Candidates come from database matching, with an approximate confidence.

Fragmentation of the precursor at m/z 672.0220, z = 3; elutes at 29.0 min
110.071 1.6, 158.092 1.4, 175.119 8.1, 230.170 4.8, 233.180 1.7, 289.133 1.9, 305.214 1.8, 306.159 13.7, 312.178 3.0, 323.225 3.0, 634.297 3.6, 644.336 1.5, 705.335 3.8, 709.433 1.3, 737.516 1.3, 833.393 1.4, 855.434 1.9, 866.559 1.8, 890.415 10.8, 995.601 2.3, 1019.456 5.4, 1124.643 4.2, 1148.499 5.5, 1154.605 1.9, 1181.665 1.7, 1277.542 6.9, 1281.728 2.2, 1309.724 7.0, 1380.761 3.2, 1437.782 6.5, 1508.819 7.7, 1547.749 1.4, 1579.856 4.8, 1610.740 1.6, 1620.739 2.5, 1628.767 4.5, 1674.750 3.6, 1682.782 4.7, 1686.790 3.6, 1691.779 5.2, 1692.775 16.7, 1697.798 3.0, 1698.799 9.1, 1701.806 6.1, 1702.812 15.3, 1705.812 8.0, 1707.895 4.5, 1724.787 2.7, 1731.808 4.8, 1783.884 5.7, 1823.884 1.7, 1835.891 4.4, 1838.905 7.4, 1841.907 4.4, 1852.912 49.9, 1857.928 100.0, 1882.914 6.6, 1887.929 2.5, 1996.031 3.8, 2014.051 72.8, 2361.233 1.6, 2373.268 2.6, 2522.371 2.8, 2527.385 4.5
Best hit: (+304.21)-K(+304.21)EEEGQAGAAEMR (99%)
Modified residues: a TMTpro tag on the N-terminus and a TMTpro tag on K1 | Formula: C71[13C]14H142N20[15N]4O29S | Calculated monoisotopic mass: 2013.0446 Da | Precursor mass error: -0.2 ppm | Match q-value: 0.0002 | Protein: CDK5 regulatory subunit-associated protein 3 (Cdk5rap3, Q9JLH7) | Residues: 146-158 | Measured neutral mass: 2013.044 Da | Order not fixed by the main ion series: none
Peak annotations: 175.119 is y1+ | 306.159 is y2+ | 634.297 is y6+ | 705.335 is y7+ | 833.393 is y8+ | 890.415 is y9+ | 1019.456 is y10+ | 1148.499 is y11+ | 1277.542 is y12+ | 737.516 is b1+ | 866.559 is b2+ | 995.601 is b3+ | 1124.643 is b4+ | 1181.665 is b5+ | 1309.724 is b6+ | 1380.761 is b7+ | 1437.782 is b8+ | 1508.819 is b9+ | 1579.856 is b10+ | 158.092 is y1-NH3+ | 289.133 is y2-NH3+ | 1281.728 is a6+ | 2014.051 is precursor+ | 305.214 is intact tag

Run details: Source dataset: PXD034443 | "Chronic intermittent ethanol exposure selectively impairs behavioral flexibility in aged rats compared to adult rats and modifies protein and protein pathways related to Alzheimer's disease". Organism of origin: Rattus norvegicus. Recorded for this sample: material: hippocampus; time: young adult (8 weeks old at start); tmt mix: ethanol gavage and water gavage rats; fraction: 16. Digestion was done with trypsin. The mass spectrometer used for acquisition was Q Exactive HF.